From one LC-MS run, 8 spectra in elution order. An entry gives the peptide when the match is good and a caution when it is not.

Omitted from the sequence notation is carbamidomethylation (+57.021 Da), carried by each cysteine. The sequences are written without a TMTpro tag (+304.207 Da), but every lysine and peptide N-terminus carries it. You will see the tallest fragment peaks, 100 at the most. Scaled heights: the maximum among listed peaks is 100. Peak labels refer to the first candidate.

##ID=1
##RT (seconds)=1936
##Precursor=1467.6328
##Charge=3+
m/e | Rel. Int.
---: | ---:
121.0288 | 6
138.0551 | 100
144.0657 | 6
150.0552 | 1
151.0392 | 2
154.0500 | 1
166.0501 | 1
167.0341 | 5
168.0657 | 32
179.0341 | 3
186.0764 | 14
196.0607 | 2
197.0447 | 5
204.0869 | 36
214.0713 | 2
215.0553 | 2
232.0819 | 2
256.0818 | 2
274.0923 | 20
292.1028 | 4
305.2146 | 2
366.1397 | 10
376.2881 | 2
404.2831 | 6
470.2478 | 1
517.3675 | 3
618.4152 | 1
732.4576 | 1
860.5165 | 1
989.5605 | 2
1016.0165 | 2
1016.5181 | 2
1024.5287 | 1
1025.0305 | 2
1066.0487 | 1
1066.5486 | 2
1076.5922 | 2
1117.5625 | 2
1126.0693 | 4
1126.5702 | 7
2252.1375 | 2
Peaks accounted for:
y4 470.2478
b1 +V 404.2831
b2 +L 517.3675
b3 +T 618.4152
b4 +N 732.4576
b5 +Q 860.5165
b6 +E 989.5605
b7 +S 1076.5922
a1 376.2881
HexNAc fragment oxonium 138.0551
HexNAc fragment oxonium 144.0657
HexNAc-2H2O oxonium 168.0657
HexNAc-H2O oxonium 186.0764
HexNAc oxonium 204.0869
HexHexNAc oxonium 366.1397
Y0 2+ 1024.5287
Y1 2+ 1126.0693
cleaved tag 305.2146
Y0 2+ isotope 1025.0305
Y1 2+ isotope 1126.5702
Best candidate: VLTNQESPYQNHTGR with an N-glycan of about 2353 Da, composition not settled
Probability: 0.90

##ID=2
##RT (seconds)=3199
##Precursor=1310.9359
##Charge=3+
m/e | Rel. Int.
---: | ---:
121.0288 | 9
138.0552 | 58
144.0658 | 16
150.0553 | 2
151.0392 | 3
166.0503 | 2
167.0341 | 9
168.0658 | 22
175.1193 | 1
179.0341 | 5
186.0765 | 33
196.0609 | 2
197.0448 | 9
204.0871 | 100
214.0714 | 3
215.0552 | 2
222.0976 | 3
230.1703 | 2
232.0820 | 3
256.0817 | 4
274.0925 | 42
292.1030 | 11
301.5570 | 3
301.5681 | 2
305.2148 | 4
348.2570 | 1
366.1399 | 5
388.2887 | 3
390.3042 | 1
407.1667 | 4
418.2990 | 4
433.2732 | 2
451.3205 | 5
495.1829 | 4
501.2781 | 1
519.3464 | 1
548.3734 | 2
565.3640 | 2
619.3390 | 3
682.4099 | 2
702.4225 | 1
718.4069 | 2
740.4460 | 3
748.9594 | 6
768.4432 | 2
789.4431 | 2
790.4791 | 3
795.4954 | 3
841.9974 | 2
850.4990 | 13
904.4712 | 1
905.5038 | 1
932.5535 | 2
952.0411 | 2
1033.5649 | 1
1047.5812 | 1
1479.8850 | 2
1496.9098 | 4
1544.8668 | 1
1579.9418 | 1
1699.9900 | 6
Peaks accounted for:
y1 +K 451.3205
y2 +N 565.3640
y3 +H 702.4225
b1 +I 418.2990
b2 +T 519.3464
b3 +Y 682.4099
b4 +L 795.4954
b5 +H 932.5535
a1 390.3042
HexNAc fragment oxonium 138.0552
HexNAc fragment oxonium 144.0658
HexNAc-2H2O oxonium 168.0658
HexNAc-H2O oxonium 186.0765
HexNAc oxonium 204.0871
NeuAc-H2O oxonium 274.0925
NeuAc oxonium 292.1030
HexHexNAc oxonium 366.1399
Y0 2+ 748.9594
Y1 2+ 850.4990
Y2 2+ 952.0411
Y0 1496.9098
Y1 1699.9900
cleaved tag 305.2148
Best candidate: ITYLHNK with an N-glycan of about 2434 Da, composition not settled
Probability: 0.90

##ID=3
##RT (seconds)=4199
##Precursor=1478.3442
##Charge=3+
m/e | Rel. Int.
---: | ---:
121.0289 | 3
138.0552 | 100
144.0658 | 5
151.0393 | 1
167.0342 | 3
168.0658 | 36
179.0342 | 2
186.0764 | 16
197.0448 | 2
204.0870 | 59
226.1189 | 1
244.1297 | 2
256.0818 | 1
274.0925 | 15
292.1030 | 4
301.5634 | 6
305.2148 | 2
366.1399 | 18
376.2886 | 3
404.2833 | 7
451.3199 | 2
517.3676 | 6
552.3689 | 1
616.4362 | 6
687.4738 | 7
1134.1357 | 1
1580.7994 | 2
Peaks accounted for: -
Best candidate: none found

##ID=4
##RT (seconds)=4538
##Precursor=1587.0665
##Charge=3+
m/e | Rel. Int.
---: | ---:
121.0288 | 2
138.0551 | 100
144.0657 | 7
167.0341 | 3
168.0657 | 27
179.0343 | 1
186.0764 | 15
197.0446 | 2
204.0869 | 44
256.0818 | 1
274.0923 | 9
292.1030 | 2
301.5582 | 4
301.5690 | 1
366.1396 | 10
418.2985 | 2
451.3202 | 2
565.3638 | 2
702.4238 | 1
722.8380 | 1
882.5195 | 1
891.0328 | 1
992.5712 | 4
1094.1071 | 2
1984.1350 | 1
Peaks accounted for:
y1 +K 451.3202
y2 +N 565.3638
y3 +H 702.4238
b1 +L 418.2985
HexNAc fragment oxonium 138.0551
HexNAc fragment oxonium 144.0657
HexNAc-2H2O oxonium 168.0657
HexNAc-H2O oxonium 186.0764
HexNAc oxonium 204.0869
NeuAc-H2O oxonium 274.0923
NeuAc oxonium 292.1030
HexHexNAc oxonium 366.1396
Y0 2+ 891.0328
Y1 2+ 992.5712
Y2 2+ 1094.1071
Y1 1984.1350
Best candidate: LVNSTFLHNK carrying about 2977 Da of N-glycan of unsettled composition, taking the precursor as the M+1 isotope peak
Probability: 0.90

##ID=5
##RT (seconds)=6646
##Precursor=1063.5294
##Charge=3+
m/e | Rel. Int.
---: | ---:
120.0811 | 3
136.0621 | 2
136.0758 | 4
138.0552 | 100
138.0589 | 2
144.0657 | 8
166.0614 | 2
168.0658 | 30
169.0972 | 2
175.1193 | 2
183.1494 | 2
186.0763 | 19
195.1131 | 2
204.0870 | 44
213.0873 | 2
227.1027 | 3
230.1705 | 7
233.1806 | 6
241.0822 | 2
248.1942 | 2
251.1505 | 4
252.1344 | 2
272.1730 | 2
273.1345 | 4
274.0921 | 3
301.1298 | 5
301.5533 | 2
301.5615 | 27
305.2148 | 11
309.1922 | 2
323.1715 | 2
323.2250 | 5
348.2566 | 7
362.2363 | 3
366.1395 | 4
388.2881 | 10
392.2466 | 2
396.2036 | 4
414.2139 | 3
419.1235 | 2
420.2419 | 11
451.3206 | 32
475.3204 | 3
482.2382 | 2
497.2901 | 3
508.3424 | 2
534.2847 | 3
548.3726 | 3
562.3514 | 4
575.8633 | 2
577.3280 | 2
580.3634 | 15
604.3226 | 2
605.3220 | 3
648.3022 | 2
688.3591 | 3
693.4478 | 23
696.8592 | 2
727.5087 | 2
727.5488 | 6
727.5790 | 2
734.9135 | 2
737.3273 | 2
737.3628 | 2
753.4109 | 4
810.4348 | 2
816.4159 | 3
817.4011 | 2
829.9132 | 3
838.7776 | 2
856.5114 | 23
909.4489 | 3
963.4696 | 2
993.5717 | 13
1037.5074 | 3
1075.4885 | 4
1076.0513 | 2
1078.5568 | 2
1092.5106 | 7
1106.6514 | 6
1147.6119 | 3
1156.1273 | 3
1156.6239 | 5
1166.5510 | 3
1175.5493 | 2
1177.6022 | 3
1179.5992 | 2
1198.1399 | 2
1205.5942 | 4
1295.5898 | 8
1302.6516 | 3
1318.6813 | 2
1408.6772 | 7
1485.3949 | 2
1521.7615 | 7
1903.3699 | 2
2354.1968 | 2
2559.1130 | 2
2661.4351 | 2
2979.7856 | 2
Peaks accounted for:
y1 +K 451.3206
y2 +E 580.3634
y3 +L 693.4478
y4 +Y 856.5114
y5 +H 993.5717
y5 2+ 497.2901
y6 +L 1106.6514
b1 +D 420.2419
b2 +N 534.2847
b3 +A 605.3220
b6 +TQE 963.4696
b7 +E 1092.5106
b8 +I 1205.5942
b9 +L 1318.6813
y2-H2O 562.3514
b4-H2O 688.3591
b5-H2O 816.4159
b5-NH3 817.4011
b7-NH3 1075.4885
a1 392.2466
a3 577.3280
a8 1177.6022
HexNAc fragment oxonium 138.0552
HexNAc fragment oxonium 144.0657
HexNAc-2H2O oxonium 168.0658
HexNAc-H2O oxonium 186.0763
HexNAc oxonium 204.0870
HexHexNAc oxonium 366.1395
Y1 3+ 838.7776
Y0 2+ 1156.1273
internal LH 251.1505
internal HY-CO 273.1345
internal HY 301.1298
internal LHY 414.2139
imm Y 136.0758
cleaved tag 305.2148
Y0 2+ isotope 1156.6239
Best candidate: DNATQEEILHYLEK plus an N-glycan near 876 Da; its composition is open, taking the precursor as the M+1 isotope peak
Probability: 0.90

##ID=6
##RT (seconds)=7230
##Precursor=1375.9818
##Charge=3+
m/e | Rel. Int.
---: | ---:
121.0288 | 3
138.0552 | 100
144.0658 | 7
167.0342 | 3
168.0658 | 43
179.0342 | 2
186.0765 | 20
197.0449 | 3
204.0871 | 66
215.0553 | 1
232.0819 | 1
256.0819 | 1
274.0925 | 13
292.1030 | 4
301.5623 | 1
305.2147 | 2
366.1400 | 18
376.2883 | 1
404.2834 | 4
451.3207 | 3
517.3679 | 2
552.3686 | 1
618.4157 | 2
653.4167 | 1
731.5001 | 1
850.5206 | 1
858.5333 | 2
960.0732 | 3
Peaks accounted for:
y1 +K 451.3207
y2 +T 552.3686
y3 +T 653.4167
b1 +V 404.2834
b2 +L 517.3679
b3 +T 618.4157
b4 +L 731.5001
a1 376.2883
HexNAc fragment oxonium 138.0552
HexNAc fragment oxonium 144.0658
HexNAc-2H2O oxonium 168.0658
HexNAc-H2O oxonium 186.0765
HexNAc oxonium 204.0871
NeuAc-H2O oxonium 274.0925
NeuAc oxonium 292.1030
HexHexNAc oxonium 366.1400
Y0 2+ 858.5333
Y1 2+ 960.0732
cleaved tag 305.2147
Best candidate: VLTLAN(HexNAc5Hex5NeuAc2)FTTK at M+2
Probability: 0.90
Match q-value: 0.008

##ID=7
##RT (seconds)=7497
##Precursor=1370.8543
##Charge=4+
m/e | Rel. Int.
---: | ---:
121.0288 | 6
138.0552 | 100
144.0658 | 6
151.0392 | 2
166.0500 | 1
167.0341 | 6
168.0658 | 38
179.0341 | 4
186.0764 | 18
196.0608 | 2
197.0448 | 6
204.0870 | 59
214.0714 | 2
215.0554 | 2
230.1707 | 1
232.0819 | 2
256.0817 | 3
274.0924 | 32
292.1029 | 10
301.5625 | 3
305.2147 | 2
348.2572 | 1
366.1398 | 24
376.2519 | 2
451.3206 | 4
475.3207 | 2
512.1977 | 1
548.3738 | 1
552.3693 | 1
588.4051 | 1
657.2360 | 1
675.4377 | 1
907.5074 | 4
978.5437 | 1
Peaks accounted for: -
Best candidate: unidentified

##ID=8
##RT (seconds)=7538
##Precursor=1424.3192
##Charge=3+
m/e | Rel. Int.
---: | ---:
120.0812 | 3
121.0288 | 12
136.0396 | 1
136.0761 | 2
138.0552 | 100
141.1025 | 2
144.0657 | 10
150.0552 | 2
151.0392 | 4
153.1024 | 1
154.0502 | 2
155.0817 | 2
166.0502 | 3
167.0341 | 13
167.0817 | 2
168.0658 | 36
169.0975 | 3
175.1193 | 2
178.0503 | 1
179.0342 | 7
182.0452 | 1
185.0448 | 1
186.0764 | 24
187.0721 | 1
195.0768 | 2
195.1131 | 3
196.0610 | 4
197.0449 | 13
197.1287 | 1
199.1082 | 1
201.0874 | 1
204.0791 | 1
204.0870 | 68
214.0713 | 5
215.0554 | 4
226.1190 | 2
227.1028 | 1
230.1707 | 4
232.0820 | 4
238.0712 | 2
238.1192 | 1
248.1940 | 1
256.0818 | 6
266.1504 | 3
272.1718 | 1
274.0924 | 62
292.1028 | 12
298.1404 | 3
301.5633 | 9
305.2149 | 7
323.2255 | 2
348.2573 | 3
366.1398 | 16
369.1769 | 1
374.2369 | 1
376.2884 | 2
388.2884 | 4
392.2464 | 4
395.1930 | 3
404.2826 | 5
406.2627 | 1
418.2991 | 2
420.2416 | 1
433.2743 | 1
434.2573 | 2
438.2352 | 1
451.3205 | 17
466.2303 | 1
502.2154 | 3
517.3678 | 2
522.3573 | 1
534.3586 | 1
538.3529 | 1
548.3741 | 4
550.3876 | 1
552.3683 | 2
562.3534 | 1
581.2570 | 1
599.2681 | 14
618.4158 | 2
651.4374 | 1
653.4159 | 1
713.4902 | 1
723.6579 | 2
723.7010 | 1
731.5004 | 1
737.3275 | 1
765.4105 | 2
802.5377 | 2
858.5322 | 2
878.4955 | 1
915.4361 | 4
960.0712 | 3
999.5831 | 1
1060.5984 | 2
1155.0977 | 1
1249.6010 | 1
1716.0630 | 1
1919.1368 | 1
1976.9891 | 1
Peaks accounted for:
y1 +K 451.3205
y2 +T 552.3683
y3 +T 653.4159
b1 +V 404.2826
b2 +L 517.3678
b3 +T 618.4158
b4 +L 731.5004
b5 +A 802.5377
y2-H2O 534.3586
b4-H2O 713.4902
a1 376.2884
HexNAc fragment oxonium 138.0552
HexNAc fragment oxonium 144.0657
HexNAc-2H2O oxonium 168.0658
HexNAc-H2O oxonium 186.0764
HexNAc oxonium 204.0870
NeuAc-H2O oxonium 274.0924
NeuAc oxonium 292.1028
HexHexNAc oxonium 366.1398
Y0 2+ 858.5322
Y1 2+ 960.0712
Y0 1716.0630
Y1 1919.1368
imm F 120.0812
cleaved tag 305.2149
Best candidate: VLTLANFTTK, glycosylated (about 2554 Da of glycan, composition uncertain), taking the precursor as the M+1 isotope peak
Probability: 0.90

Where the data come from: Sampled organism(s): Mus musculus. Sample conditions: material: brain. The protein sample was treated with trypsin for digestion. Data were collected with HCD fragmentation on Q Exactive HF.